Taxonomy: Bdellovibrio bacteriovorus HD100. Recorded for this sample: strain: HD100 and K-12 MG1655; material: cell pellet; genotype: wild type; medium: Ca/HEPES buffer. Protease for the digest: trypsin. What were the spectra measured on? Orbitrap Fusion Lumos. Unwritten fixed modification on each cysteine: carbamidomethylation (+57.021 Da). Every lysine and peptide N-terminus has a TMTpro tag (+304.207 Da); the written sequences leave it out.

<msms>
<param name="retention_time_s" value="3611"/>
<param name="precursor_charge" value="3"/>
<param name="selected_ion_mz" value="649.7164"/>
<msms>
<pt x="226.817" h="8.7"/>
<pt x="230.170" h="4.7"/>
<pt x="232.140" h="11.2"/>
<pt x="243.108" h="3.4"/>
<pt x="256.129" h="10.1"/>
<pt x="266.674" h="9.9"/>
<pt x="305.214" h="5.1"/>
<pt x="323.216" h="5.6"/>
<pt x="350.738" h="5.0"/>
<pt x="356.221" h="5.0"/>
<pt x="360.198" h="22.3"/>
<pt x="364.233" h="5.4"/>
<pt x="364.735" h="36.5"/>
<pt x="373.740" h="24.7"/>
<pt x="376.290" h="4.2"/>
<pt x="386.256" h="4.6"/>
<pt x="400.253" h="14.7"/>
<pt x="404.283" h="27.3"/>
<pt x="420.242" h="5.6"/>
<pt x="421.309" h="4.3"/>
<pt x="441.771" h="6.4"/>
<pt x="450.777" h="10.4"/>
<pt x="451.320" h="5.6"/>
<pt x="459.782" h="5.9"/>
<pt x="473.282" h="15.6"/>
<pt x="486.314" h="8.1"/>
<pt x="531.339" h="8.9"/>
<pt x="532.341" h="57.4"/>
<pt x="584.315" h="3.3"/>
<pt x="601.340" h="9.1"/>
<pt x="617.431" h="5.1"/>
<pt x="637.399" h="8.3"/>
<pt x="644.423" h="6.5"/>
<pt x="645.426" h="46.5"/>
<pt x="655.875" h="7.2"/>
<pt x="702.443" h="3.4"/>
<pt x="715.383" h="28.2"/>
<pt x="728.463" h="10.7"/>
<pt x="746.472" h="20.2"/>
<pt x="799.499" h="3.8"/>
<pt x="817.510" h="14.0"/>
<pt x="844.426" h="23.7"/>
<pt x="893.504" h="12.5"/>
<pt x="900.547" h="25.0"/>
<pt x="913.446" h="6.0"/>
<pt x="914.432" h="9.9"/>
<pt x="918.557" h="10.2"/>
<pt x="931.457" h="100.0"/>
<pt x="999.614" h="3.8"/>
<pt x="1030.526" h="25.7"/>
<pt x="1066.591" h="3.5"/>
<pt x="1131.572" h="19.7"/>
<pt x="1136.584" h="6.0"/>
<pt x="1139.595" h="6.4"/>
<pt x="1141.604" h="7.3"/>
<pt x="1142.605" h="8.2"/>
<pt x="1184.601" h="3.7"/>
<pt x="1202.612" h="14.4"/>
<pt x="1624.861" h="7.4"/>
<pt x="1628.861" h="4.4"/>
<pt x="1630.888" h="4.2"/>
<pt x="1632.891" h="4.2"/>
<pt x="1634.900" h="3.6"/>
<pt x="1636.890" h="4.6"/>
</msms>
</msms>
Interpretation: DLTKEDWK
Est. probability: 0.90
Modifications: only the fixed ones | Precursor error: -1.1 ppm | Share of listed intensity explained: 4% | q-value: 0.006 | Protein match: Protein-P-II uridylyltransferase (glnD, Q6MLQ2) | Protein positions: 423-430 | Protein's organism: Bdellovibrio bacteriovorus | Order not shown by the fragments: L2-D6
Peaks accounted for: 451.320 (y1), 637.399 (y2), 420.242 (b1), 655.875 (b6²⁺), 305.214 (intact tag)
Probably mixed in: VQLTATVSENQLGQR, 3+, precursor 650.03. Ions: 360.198 (y3), 473.282 (y4), 532.341 (b2), 601.340 (y5), 645.426 (b3), 715.383 (y6), 746.472 (b4), 817.510 (b5), 844.426 (y7), 918.557 (b6), 931.457 (y8), 1030.526 (y9), 1131.572 (y10), 1202.612 (y11)